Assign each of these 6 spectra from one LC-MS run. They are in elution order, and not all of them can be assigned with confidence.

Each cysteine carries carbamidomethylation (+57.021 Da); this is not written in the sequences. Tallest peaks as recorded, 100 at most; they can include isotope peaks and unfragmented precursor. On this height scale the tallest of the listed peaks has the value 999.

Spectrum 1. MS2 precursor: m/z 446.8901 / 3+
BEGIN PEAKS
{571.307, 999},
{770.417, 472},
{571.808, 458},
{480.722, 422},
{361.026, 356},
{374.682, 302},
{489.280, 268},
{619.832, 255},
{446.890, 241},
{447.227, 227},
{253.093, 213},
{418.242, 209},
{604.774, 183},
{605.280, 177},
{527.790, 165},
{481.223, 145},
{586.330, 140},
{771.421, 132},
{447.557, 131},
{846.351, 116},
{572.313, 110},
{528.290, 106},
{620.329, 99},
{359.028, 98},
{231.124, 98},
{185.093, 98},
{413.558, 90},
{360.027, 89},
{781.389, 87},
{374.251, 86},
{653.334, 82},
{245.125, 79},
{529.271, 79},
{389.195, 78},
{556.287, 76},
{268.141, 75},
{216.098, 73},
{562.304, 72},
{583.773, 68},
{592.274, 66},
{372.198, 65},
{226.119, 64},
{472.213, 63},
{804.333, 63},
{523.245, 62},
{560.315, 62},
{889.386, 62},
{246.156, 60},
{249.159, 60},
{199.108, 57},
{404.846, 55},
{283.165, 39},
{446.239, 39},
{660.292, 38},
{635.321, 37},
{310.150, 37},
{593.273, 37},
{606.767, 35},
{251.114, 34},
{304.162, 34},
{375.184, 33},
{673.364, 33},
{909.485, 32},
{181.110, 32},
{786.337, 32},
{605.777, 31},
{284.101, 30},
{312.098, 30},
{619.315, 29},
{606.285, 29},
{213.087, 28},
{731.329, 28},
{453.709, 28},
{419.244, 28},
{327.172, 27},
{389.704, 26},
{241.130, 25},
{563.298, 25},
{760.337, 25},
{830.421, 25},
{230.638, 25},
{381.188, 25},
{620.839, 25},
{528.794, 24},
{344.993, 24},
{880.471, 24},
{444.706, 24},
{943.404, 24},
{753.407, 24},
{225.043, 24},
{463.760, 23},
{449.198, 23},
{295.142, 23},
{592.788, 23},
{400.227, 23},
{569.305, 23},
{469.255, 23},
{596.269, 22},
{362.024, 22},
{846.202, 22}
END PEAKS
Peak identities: y2 304.162 | y3++ 230.638 | y6++ 389.195 | y7++ 453.709 | b4 562.304 | b5 619.315 | y6-NH3 760.337 | y7-NH3 889.386 | y7-H2O++ 444.706 | y8-NH3++ 523.245 | y9-NH3++ 604.774 | a2 249.159 | precursor+++ 446.890 | precursor+++ isotope 447.227 | precursor+++ 2nd isotope 447.557 | y9-NH3++ isotope 605.280 | y9-NH3++ 2nd isotope 605.777 | y9-NH3++ 3rd isotope 606.285
Top hit: LYREGMERER
P(correct): 55%
Also possible: something unlisted, 45%
Probably co-isolated: TPSQRPSPAGVSR [z=3] - b2 199.108 | y4 418.242 | y5 489.280 | y6 586.330 | y7 673.364 | y8 770.417

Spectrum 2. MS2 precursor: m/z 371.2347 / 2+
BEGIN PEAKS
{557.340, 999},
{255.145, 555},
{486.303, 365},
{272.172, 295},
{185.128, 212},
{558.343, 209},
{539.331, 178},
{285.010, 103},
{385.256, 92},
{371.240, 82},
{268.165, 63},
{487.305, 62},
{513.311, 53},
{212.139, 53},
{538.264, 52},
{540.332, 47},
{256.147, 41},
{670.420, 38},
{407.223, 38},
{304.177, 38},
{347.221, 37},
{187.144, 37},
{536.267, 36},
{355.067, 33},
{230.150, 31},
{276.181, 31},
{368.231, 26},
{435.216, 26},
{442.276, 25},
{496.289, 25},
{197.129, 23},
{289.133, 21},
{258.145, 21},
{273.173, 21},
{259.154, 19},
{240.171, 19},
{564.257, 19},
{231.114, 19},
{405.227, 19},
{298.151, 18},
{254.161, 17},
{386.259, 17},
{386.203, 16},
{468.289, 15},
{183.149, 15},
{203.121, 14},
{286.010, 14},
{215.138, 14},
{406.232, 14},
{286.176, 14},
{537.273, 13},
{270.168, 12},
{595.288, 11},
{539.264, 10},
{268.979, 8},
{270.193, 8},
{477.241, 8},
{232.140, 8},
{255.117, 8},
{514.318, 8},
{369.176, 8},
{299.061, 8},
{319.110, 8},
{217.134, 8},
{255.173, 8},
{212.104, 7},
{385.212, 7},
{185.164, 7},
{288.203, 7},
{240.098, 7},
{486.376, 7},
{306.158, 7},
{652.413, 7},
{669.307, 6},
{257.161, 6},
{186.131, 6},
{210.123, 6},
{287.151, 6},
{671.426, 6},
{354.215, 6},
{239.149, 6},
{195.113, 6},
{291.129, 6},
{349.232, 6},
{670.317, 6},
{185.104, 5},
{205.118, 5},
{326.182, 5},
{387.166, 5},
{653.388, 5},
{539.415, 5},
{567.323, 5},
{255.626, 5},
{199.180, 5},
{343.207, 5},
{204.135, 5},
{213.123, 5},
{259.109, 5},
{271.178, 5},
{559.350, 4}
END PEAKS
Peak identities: y2 272.172 | y3 385.256 | y4 486.303 | y5 557.340 | y6 670.420 | b2 185.128 | y2-H2O 254.161 | y2-NH3 255.145 | y3-NH3 368.231 | y4-H2O 468.289 | y5-H2O 539.331 | y5-H2O++ 270.168 | y6-H2O 652.413 | internal TI-CO 187.144 | internal TI-H2O 197.129 | internal TI 215.138 | internal LAT-H2O 268.165 | internal LAT 286.176 | b2 isotope 186.131 | y2-NH3 isotope 256.147 | y2 isotope 273.173 | y3 isotope 386.259 | y4 isotope 487.305 | y5-H2O isotope 540.332 | y5 isotope 558.343 | y5 2nd isotope 559.350 | y6 isotope 671.426
Top hit: ALATIPR
P(correct): 95%
Mods: none; Explained intensity: 74%; Protein: Dynein heavy chain (LMXM_28_2880, E9B0B0); Order not shown by the fragments: P6-R7

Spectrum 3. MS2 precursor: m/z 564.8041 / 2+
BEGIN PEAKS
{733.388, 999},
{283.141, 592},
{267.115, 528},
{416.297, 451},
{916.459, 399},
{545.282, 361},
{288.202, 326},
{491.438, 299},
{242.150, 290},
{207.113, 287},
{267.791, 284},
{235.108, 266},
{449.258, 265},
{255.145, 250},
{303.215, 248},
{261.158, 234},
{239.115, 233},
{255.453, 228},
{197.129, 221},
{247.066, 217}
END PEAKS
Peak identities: no assignments
Top hit: not identified

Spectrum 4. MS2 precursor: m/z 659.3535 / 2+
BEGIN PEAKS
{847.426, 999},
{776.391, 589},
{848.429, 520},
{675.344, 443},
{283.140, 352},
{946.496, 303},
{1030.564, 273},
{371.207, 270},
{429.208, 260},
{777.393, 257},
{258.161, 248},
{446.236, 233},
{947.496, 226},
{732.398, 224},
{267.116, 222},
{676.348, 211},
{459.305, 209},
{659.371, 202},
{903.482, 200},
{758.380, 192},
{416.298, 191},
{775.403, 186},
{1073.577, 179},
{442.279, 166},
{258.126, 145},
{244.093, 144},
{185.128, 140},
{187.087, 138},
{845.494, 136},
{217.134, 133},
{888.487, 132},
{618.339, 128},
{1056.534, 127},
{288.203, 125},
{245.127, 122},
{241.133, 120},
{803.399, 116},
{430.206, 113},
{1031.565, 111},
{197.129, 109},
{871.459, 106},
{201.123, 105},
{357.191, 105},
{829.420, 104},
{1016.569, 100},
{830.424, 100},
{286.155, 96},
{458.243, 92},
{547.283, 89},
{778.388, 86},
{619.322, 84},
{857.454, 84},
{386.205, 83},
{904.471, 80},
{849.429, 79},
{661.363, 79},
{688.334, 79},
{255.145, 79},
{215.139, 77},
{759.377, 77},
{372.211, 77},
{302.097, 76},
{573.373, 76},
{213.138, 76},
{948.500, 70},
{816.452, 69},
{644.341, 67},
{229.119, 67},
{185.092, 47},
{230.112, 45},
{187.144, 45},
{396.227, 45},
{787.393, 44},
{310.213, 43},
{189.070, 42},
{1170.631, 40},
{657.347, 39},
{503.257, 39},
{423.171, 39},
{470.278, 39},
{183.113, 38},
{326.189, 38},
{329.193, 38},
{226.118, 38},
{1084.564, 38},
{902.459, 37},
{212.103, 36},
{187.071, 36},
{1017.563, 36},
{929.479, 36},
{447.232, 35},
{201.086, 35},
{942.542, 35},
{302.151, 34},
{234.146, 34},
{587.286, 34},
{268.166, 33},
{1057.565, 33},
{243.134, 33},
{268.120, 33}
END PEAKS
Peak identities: y4 446.236 | y5 547.283 | y7 675.344 | y8 776.391 | y9 847.426 | y10 946.496 | b2 185.128 | b3 371.207 | b4 470.278 | b9 871.459 | y2-NH3 245.127 | y4-NH3 429.208 | y8-H2O 758.380 | y9-H2O 829.420 | a4 442.279 | internal ATG-H2O 212.103 | internal ATG 230.112 | internal AWV 357.191 | internal WVAT 458.243 | b3 isotope 372.211 | y7 isotope 676.348 | y8-H2O isotope 759.377 | y8 isotope 777.393 | y9-H2O isotope 830.424 | y9 isotope 848.429 | y9 2nd isotope 849.429 | y10 isotope 947.496 | y10 2nd isotope 948.500
Top hit: LAWVATGATPSSR isolated at M+1
P(correct): 90%
Mods: none; Explained intensity: 47%; Order not shown by the fragments: L1-A2, G7-A8, P10-R13

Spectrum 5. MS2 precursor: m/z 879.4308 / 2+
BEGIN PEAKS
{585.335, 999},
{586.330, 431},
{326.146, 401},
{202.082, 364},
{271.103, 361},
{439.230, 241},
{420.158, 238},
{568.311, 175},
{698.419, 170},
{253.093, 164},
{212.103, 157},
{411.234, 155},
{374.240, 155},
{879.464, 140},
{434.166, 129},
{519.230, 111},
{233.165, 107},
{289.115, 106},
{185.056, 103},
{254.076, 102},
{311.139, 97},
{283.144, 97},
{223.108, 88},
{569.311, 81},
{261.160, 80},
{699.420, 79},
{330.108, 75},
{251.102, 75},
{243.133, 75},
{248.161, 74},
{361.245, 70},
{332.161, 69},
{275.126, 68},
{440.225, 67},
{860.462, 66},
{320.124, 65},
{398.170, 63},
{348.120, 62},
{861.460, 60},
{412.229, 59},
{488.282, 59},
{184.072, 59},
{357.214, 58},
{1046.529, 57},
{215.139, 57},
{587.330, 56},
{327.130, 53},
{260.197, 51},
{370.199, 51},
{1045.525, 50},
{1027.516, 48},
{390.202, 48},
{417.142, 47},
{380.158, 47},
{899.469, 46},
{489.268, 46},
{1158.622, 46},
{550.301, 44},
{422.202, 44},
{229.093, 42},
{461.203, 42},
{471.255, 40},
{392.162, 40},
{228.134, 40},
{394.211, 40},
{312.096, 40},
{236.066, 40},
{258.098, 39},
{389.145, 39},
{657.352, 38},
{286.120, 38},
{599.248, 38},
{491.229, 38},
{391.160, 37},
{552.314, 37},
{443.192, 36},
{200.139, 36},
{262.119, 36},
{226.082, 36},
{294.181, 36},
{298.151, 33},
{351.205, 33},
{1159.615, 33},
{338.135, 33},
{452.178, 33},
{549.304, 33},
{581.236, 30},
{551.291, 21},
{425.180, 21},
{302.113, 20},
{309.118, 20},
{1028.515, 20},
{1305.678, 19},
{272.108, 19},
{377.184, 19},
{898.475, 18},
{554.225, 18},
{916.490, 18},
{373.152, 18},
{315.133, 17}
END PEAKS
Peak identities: no assignments
Top hit: no peptide assigned

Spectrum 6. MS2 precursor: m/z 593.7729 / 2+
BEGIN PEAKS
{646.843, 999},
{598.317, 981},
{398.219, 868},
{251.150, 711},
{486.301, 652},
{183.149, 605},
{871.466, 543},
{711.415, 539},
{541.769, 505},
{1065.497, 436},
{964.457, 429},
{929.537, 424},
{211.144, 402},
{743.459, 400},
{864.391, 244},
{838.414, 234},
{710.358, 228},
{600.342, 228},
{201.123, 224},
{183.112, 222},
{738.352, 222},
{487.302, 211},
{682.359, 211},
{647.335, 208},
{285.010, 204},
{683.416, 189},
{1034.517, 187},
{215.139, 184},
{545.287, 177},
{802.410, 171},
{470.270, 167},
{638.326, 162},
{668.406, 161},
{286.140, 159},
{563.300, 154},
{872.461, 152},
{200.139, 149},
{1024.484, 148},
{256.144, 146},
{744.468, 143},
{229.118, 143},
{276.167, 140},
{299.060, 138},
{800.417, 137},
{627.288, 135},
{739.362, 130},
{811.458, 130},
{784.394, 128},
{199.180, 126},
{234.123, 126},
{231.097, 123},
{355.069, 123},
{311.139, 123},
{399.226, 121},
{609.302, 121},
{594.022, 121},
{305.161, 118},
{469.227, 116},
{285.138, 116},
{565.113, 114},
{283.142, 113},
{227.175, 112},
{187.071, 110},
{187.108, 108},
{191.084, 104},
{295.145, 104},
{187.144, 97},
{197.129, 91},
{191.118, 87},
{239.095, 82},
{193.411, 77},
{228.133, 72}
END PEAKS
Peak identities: no assignments
Top hit: unassigned

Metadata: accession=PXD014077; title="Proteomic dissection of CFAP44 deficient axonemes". The sample was obtained from Leishmania mexicana MHOM/GT/2001/U1103. The study asks how loss of the axonemal protein CFAP44 changes the protein composition of the Leishmania mexicana flagellar axoneme. Flagellar skeletons were purified from CFAP44 knockout promastigotes and the parental Cas9 T7 line and compared by label-free quantitative proteomics. Conditions of this sample: strain: MHOM/GT/2001/U1103 Cas9 T7; material: flagellar skeletons (axonemes) of promastigotes; genotype: parental (Cas9 T7); extract: detergent- and salt-insoluble flagellar skeleton fraction. enzyme=trypsin. Precursors were fragmented using HCD; instrument: Q Exactive.